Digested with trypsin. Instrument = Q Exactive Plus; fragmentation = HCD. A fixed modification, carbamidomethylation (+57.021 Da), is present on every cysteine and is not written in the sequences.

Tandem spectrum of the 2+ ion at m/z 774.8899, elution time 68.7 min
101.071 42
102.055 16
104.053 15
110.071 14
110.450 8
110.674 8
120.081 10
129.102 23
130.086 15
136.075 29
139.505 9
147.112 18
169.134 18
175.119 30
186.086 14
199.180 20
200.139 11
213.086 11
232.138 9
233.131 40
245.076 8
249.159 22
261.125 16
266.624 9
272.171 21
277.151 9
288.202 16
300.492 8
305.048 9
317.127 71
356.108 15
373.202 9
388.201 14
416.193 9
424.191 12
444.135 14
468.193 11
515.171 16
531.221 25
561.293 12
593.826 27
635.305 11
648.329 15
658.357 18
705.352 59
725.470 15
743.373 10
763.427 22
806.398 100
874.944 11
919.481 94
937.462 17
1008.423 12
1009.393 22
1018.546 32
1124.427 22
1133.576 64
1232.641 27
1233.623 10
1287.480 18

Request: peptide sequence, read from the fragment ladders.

The precursor is at m/z 774.8899, its charge is 2+, and its neutral mass is 1547.765 Da.

With water plus a proton (19.018) as the starting point, the y ladder from the C-terminus reads:
y1 175.119: +156.101 = R
y2 288.202: +113.083 = L/I
y 561.293: +273.091 = unidentified residues
y 648.329: +87.036 = S
y 705.352: +57.023 = G
y 806.398: +101.046 = T
y 919.481: +113.083 = L/I
y 1018.546: +99.065 = V
y 1133.576: +115.030 = D
y 1232.641: +99.065 = V
Remainder from the last y ion to MH+: 316.13 = a mass that would fit C(+57.02) + R

b series, read from the N-terminus, beginning at a proton (1.007):
b 317.127: +316.120 = a mass that would fit C(+57.02) + R
b 416.193: +99.066 = V
b 531.221: +115.028 = D
b 743.373: +212.152 = a mass that would fit L/I + V

Together the steps give <316.120>VDVLTGS<273.091>LR, with each open stretch written as its mass. Each L may be isoleucine.

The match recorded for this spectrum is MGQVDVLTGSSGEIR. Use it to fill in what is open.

The gap of 316.120 is MGQ, calculated 316.121.
The gap of 273.091 is SGE, calculated 273.096.
Total: 1547.761 Da calculated, 1547.765 Da from the precursor.

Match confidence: 0.99
Matched peaks:
y1	175.119
y2	288.202
y5	561.293
y6	648.329
y7	705.352
y8	806.398
y9	919.481
y10	1018.546
y11	1133.576
y12	1232.641
b3	317.127
b4	416.193
b5	531.221
b7	743.373
a4	388.201
int(GQ)	186.086
Imm-Q	101.071
Imm-E	102.055
Imm-M	104.053